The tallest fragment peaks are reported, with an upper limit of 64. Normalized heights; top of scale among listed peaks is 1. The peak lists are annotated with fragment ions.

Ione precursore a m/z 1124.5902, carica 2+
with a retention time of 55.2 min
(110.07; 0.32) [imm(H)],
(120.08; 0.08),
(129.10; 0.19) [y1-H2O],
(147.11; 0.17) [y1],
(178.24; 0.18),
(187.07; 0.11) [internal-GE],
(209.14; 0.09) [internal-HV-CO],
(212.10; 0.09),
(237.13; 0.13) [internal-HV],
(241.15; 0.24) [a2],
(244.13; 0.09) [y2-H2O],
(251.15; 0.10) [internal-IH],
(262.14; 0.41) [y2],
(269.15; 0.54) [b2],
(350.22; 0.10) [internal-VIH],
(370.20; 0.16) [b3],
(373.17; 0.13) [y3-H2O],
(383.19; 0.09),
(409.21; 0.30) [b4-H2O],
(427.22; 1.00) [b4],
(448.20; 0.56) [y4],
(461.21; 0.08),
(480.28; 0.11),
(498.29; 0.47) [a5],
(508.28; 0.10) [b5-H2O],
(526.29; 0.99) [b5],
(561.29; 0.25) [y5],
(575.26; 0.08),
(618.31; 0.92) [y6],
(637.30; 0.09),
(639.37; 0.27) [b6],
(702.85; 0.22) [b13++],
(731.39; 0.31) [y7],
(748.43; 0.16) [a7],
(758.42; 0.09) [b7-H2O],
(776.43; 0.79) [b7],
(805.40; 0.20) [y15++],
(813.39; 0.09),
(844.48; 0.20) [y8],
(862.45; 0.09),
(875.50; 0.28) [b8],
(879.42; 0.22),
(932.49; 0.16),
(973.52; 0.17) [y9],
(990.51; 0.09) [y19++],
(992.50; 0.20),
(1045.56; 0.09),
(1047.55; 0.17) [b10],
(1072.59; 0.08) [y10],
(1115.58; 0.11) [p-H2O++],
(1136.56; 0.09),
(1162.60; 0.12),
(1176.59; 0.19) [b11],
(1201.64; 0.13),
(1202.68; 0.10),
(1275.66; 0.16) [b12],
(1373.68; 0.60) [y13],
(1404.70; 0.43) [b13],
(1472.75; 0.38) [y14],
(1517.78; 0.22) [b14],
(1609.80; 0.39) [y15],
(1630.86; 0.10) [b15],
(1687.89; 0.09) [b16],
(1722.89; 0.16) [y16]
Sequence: (+26.02)-IETGVIHVGDEVELLGLGEDK, moderate
Measured neutral mass: 2247.166 Da

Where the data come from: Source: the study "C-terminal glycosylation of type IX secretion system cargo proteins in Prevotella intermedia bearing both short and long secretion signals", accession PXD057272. The biological source of the sample is Prevotella intermedia ATCC 25611 = DSM 20706. The sample: strain: ATCC 25611; medium: brain-heart infusion and tryptic soy broth with hemin, vitamin K and cysteine; time: 24 h growth. The proteins underwent trypsin digestion. The experiment used Orbitrap Fusion Lumos as its mass spectrometer.